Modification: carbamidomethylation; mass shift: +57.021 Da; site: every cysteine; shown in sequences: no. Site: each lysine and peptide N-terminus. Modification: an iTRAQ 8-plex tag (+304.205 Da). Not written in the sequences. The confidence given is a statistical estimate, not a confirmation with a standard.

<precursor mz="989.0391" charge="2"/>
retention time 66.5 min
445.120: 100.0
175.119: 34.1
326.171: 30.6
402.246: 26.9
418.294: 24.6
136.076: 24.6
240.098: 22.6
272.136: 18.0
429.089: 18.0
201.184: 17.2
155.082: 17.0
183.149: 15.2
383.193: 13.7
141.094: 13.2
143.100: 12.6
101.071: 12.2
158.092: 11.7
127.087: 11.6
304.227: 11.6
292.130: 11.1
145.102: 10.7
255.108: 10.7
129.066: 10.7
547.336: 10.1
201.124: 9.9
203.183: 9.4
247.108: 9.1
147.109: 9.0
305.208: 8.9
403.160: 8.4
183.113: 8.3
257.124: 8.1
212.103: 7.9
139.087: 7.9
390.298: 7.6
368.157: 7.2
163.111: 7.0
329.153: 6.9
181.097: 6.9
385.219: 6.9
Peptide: IEQQYQVGPLDLNR
P(correct): 0.90
Runners-up: nothing close
Mods: only the fixed ones
Elemental formula: C80[13C]7H141N24[15N]O27
Theoretical neutral mass: 1976.0634 Da
Share of listed intensity explained: 37%
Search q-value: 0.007
Precursor neutral mass: 1976.064 Da
Order taken from the database: Q3-D11, L12-N13
Peak identities:
mz,ion
175.119,y1
402.246,y3
418.294,b1
547.336,b2
158.092,y1-NH3
272.136,y2-NH3
385.219,y3-NH3
390.298,a1
326.171,internal PLD
383.193,internal GPLD
101.071,Imm-Q
136.076,Imm-Y
305.208,whole tag

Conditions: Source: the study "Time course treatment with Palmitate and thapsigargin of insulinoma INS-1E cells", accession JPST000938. Sample from Rattus rattus. enzyme=trypsin. Spectra from LTQ Orbitrap Velos, fragmentation method HCD.